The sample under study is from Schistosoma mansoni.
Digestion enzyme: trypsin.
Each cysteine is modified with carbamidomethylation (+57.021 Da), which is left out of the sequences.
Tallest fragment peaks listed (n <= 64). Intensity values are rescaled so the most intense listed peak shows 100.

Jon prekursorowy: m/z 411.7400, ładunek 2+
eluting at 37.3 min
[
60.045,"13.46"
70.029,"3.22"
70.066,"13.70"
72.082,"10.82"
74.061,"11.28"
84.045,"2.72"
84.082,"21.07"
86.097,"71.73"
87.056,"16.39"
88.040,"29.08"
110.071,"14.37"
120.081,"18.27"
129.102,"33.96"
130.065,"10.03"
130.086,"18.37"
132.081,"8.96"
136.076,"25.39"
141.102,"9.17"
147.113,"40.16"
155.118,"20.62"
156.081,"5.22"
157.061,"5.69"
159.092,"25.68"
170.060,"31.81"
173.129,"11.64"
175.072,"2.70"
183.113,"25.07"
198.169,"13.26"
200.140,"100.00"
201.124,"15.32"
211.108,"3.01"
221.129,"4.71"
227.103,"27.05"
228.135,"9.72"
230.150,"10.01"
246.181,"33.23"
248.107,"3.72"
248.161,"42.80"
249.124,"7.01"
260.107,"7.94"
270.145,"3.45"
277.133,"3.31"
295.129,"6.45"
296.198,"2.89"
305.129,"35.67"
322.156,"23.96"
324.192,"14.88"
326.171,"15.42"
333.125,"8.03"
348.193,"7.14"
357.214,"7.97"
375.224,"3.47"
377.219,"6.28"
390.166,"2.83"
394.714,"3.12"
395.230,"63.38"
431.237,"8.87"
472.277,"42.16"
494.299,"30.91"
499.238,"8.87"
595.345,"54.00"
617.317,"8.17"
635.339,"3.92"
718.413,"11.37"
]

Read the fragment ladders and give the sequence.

Precursor at m/z 411.7400 and 2+, hence neutral mass 821.465 Da.

y ladder (C-terminus first), start = water + proton (19.018):
y1 147.113: +128.095 = K
y2 248.161: +101.048 = T
y3 395.230: +147.069 = F
y4 494.299: +99.069 = V
y5 595.345: +101.046 = T
Last y ion to whole peptide (MH+): 227.13 = a mass that would fit A + R, or L/I + N, or Q + V

Partial sequence: (227.13 Da)TVFTK.

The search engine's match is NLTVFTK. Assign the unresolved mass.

The gap of 227.13 is NL, calculated 227.127.
Its calculated mass is 821.465 Da, and the precursor gives 821.465.

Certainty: 99%
Fragment assignments: 200.140 -> a2 | 86.097 -> L/I immonium | 395.230 -> y3 | 595.345 -> y5 | 248.161 -> y2 | 147.113 -> y1 | 129.102 -> y1-H2O | 494.299 -> y4 | 183.113 -> TV-H2O internal | 84.082 -> K-NH3 immonium | 130.086 -> y1-NH3 | 120.081 -> F immonium | 87.056 -> a1 | 201.124 -> TV internal | 173.129 -> TV-CO internal | 74.061 -> T immonium | 72.082 -> V immonium | 230.150 -> y2-H2O | 228.135 -> b2 | 348.193 -> TVF internal | 249.124 -> FT internal | 377.219 -> y3-H2O | 221.129 -> FT-CO internal | 211.108 -> b2-NH3